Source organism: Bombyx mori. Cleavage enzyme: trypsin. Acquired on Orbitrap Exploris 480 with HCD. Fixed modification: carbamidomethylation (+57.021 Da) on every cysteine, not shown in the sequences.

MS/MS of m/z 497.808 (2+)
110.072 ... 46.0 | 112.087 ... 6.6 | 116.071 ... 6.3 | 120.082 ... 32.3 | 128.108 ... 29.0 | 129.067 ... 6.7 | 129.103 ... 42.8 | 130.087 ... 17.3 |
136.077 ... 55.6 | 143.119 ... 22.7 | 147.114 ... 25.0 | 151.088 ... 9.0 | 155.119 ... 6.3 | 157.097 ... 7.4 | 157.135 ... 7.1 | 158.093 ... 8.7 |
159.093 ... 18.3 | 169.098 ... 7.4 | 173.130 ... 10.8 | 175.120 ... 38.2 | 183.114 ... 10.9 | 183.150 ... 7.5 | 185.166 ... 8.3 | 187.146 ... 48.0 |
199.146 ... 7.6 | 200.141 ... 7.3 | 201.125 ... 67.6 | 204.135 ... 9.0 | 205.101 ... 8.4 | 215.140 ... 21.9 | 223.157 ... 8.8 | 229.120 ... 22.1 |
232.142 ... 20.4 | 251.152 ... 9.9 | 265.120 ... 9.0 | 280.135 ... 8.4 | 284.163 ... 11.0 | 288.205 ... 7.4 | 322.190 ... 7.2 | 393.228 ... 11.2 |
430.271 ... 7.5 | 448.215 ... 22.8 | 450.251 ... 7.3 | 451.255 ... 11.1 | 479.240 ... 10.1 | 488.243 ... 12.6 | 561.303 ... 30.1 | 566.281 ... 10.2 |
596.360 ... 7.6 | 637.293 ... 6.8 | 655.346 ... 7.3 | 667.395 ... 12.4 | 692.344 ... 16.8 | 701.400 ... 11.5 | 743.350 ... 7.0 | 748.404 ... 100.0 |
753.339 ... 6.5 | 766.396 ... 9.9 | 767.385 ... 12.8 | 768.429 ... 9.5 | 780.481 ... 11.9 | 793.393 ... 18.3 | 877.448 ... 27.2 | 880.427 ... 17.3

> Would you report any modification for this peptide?
No, nothing to report.

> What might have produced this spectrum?
TLLAHAIAGK
Match confidence: very strong, 99%
Not ruled out: n/a

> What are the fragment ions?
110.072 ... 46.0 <Imm-H> | 112.087 ... 6.6 <?> | 116.071 ... 6.3 <?> | 120.082 ... 32.3 <?> | 128.108 ... 29.0 <?> | 129.067 ... 6.7 <?> | 129.103 ... 42.8 <y1-18> | 130.087 ... 17.3 <y1-17> |
136.077 ... 55.6 <?> | 143.119 ... 22.7 <?> | 147.114 ... 25.0 <y1> | 151.088 ... 9.0 <?> | 155.119 ... 6.3 <?> | 157.097 ... 7.4 <?> | 157.135 ... 7.1 <?> | 158.093 ... 8.7 <?> |
159.093 ... 18.3 <?> | 169.098 ... 7.4 <?> | 173.130 ... 10.8 <?> | 175.120 ... 38.2 <?> | 183.114 ... 10.9 <?> | 183.150 ... 7.5 <?> | 185.166 ... 8.3 <?> | 187.146 ... 48.0 <a2> |
199.146 ... 7.6 <?> | 200.141 ... 7.3 <?> | 201.125 ... 67.6 <?> | 204.135 ... 9.0 <y2> | 205.101 ... 8.4 <?> | 215.140 ... 21.9 <b2> | 223.157 ... 8.8 <?> | 229.120 ... 22.1 <?> |
232.142 ... 20.4 <?> | 251.152 ... 9.9 <?> | 265.120 ... 9.0 <?> | 280.135 ... 8.4 <?> | 284.163 ... 11.0 <?> | 288.205 ... 7.4 <?> | 322.190 ... 7.2 <?> | 393.228 ... 11.2 <?> |
430.271 ... 7.5 <?> | 448.215 ... 22.8 <?> | 450.251 ... 7.3 <?> | 451.255 ... 11.1 <?> | 479.240 ... 10.1 <?> | 488.243 ... 12.6 <?> | 561.303 ... 30.1 <?> | 566.281 ... 10.2 <?> |
596.360 ... 7.6 <y6> | 637.293 ... 6.8 <?> | 655.346 ... 7.3 <?> | 667.395 ... 12.4 <y7> | 692.344 ... 16.8 <?> | 701.400 ... 11.5 <?> | 743.350 ... 7.0 <?> | 748.404 ... 100.0 <?> |
753.339 ... 6.5 <?> | 766.396 ... 9.9 <?> | 767.385 ... 12.8 <?> | 768.429 ... 9.5 <?> | 780.481 ... 11.9 <y8> | 793.393 ... 18.3 <?> | 877.448 ... 27.2 <?> | 880.427 ... 17.3 <?>

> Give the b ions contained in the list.
b2.